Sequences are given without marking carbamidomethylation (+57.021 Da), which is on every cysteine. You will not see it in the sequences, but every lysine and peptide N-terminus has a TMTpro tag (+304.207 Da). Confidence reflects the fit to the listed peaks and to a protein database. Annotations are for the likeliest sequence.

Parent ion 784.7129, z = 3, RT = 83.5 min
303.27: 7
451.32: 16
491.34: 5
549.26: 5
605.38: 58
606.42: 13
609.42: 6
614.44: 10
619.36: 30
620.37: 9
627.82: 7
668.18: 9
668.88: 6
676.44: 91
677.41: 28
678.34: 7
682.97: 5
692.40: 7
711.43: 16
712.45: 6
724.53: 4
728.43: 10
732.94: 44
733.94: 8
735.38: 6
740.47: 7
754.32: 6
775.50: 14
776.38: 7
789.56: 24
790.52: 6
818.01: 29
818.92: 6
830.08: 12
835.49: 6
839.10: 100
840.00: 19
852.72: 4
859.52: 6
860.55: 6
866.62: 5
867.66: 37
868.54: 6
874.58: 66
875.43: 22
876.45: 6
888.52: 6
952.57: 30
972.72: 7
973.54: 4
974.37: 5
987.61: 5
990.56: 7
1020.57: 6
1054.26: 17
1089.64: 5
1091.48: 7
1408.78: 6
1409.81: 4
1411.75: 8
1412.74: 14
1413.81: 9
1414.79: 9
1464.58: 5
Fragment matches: y5 (619.36), y6 +G (676.44), y7 +V (775.50), y8 +L (888.52), b1 +W (491.34), b4 +GYY (874.58), b6 +GC (1091.48), b8(2+) +DE (668.18), b9 +E (1464.58), b9(2+) (732.94), b10(2+) +L (789.56), b11(2+) +V (839.10), b12(2+) +G (867.66), b14(2+) +PL (972.72), b15(2+) +Y (1054.26), b16(2+) +A (1089.64), b11-18(2+) (830.08), b3 or y12(2+) (711.43), y5 isotope (620.37), y6 isotope (677.41), y7 isotope (776.38), b4 isotope (875.43)
Assignment: WGYYGCDEELVGPLYAR
ID confidence: firm
PTMs: only the fixed ones; Molecular formula: C102[13C]7H155N23[15N]2O31S; Theoretical neutral mass: 2351.1217 Da; Bond coverage: 11 of 16; From protein: Contactin-associated protein 1 (CNTNAP1, P78357); Residues whose order the peaks leave open: G2-Y4, G5-C6, D7-E8, P13-L14

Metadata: Sampled organism(s): Homo sapiens. Sample conditions: material: retina (macular punch inferior to fovea); mixed in multiplex: post-mortem interval 12 h and 18 h, 7 donors; fraction: high pH fraction 26% acetonitrile. Digestion was done with trypsin. The spectra come from Orbitrap Eclipse, and fragmentation was by CID. Fragment m/z values are accurate only to about 0.5.